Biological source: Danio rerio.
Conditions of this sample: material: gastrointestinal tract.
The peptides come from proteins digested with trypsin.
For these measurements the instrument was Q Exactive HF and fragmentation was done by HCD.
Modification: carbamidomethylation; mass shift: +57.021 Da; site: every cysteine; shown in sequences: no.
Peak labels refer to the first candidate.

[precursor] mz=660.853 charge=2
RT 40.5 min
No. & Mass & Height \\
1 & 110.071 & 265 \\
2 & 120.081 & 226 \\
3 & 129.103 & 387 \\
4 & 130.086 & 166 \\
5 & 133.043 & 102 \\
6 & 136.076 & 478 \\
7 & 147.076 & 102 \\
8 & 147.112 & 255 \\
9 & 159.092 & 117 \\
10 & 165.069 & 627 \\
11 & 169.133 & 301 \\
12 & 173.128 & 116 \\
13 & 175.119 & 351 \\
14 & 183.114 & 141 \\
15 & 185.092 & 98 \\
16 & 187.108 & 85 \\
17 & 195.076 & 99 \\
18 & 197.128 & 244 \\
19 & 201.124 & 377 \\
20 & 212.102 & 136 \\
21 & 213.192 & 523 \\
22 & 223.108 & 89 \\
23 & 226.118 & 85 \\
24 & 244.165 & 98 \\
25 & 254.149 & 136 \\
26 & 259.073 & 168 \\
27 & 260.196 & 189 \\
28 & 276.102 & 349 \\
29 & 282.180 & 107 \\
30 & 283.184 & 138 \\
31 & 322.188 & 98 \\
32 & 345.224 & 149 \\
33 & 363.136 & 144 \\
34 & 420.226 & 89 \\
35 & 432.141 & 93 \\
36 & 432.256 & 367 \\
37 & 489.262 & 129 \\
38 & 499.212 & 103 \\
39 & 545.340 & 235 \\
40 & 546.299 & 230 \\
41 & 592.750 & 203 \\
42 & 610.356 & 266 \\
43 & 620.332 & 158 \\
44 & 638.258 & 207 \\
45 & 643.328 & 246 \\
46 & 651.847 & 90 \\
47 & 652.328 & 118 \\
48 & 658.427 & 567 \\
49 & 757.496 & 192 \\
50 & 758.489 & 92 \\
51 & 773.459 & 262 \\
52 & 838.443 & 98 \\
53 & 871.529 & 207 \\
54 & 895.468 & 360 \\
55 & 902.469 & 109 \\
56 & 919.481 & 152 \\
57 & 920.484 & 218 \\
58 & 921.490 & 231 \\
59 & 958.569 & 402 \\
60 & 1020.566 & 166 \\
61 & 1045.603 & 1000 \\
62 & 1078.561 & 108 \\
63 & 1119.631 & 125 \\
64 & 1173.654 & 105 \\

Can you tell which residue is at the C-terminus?
R (arginine).

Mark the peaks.
y1 +R	175.119
y3 +GL	345.224
y4 +S	432.256
y5 +I	545.340
y6 +L	658.427
y7 +V	757.496
y8 +N	871.529
y9 +S	958.569
y10 +S	1045.603
y11 +Q	1173.654
b2 +M(+15.99)Q	276.102
b3 +S	363.136
b2-64	212.102
b2-17	259.073
precursor-18^2	651.847
precursor-17^2	652.328

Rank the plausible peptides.
M(+15.99)QSSNVLISGLR - 99%

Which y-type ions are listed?
y1, y3, y4, y5, y6, y7, y8, y9, y10 and y11.